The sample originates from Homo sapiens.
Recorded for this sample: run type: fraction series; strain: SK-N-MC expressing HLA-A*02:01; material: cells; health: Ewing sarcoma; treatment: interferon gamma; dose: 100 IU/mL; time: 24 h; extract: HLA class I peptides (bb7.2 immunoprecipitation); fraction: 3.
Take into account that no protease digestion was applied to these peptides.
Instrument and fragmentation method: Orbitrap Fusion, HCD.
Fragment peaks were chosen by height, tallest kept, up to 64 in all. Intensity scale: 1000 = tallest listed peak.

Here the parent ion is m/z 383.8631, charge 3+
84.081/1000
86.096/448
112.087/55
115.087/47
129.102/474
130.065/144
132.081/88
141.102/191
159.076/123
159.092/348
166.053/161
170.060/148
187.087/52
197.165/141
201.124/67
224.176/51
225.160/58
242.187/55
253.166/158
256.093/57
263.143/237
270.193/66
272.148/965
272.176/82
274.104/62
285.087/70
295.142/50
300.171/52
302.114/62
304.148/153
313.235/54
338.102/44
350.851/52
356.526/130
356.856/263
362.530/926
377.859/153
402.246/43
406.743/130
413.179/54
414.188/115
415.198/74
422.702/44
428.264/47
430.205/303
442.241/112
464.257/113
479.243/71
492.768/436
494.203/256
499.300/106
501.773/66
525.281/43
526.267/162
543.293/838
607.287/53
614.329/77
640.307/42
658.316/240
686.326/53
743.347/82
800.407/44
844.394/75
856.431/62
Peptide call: KLWDIRDGM[Oxidation] (confidence 0.98)
Molecular formula: C50H80N14O15S
Calculated monoisotopic mass: 1148.5648 Da
Share of listed intensity explained: 73%
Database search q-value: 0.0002
Taxon: Homo sapiens
Explained peaks:
ion	m/z
imm(K-NH3)	84.081
imm(L/I)	86.096
imm(R-NH3)	112.087
y2-CH4SO	159.076
imm(W)	159.092
y1	166.053
b2-H2O	224.176
b2-NH3	225.160
b2	242.187
b4-H2O 2+	263.143
int(IR)	270.193
b4 2+	272.148
int(LW-CO)	272.176
y3-CH4SO	274.104
y5-H2O 2+	295.142
int(LW)	300.171
int(WD)	302.114
y5 2+	304.148
y3	338.102
precursor-CH4SO 3+	362.530
precursor-H2O 3+	377.859
b6 2+	406.743
int(LWD)	415.198
b3	428.264
y4-CH4SO	430.205
int(IRDG)	442.241
b7 2+	464.257
b8 2+	492.768
y4	494.203
b4-H2O	525.281
b4-NH3	526.267
b4	543.293
y5	607.287
y6-CH4SO	658.316
y7-CH4SO	844.394